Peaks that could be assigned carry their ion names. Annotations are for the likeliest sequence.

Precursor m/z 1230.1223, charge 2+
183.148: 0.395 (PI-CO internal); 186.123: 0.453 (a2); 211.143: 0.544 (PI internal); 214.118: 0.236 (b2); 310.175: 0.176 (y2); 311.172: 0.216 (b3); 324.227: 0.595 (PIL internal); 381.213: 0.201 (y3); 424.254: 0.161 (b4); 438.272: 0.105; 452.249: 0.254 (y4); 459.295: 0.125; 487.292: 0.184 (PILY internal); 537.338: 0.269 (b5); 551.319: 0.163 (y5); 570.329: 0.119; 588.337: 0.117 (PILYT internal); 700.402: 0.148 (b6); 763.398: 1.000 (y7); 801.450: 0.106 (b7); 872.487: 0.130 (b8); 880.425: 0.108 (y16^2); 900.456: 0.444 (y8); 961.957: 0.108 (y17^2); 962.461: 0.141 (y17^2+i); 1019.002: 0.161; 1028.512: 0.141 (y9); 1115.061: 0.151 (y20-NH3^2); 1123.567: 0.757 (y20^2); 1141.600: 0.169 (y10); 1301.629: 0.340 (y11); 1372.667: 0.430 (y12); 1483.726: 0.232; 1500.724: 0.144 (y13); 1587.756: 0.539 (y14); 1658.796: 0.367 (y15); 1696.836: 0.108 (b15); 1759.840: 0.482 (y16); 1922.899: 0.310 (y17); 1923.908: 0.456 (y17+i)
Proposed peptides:
1. NVPILYTASQAC[Carbamidomethyl]LQHPDVAAYK: very high
PTMs: carbamidomethylation on C12
Monoisotopic mass: 2458.2315 Da
Backbone bonds with an ion: 18 of 21
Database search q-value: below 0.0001
Source protein: Catenin alpha-1 (CTNNA1, P35221)
Location: 217-238
Species: Homo sapiens

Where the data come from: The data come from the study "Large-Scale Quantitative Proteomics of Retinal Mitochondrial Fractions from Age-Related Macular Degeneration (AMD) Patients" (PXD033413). Species: Homo sapiens. Proteolytic enzyme: trypsin. The experiment used Orbitrap Fusion Lumos as its mass spectrometer.